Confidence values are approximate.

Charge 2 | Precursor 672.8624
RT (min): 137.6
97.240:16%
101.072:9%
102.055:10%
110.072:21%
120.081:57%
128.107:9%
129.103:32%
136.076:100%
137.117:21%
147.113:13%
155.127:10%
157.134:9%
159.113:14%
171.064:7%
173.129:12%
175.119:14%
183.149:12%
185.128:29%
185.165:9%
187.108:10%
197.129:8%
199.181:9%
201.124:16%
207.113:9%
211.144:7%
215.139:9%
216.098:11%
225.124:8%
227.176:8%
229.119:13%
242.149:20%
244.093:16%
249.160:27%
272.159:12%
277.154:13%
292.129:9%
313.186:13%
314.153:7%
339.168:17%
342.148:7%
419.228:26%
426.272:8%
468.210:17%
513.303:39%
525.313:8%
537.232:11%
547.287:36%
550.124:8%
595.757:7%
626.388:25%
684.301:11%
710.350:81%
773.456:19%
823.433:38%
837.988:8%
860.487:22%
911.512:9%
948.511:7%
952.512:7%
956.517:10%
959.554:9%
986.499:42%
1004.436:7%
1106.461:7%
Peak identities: y1 +R(+10) 185.128 | y3 +AG 313.186 | y4 +L 426.272 | y5 +S 513.303 | y6 +I 626.388 | y7 +F 773.456 | y8 +S 860.487 | b2 +QL 242.149 | b2-NH3 225.124 | b3-NH3 339.168 | b4-NH3 468.210 | a1 101.072 | int SLA 272.159 | immonium E 102.055 | immonium F 120.081
Top candidate: QLNESFISLAGR(+10)
Certainty: near certain, 99%
PTMs: a heavy SILAC label on R12; Theoretical neutral mass: 1343.7073 Da; Precursor mass error: +2.2 ppm; Explained intensity: 27%; Bonds covered: 8 of 11; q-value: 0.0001; Measured neutral mass: 1343.710 Da; Order not shown by the fragments: Q1-L2, N3-E4, A10-G11

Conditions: The specimen is from Drosophila melanogaster. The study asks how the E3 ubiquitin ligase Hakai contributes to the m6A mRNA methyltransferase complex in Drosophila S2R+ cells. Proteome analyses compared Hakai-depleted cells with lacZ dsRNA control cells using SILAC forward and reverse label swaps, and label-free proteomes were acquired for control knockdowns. Recorded for this sample: strain: S2R+; material: cells; silac mix: Hakai knockdown (heavy) vs lacZ control knockdown (light), forward. For digestion, trypsin was used. The spectra come from Q Exactive Plus, and fragmentation was by HCD.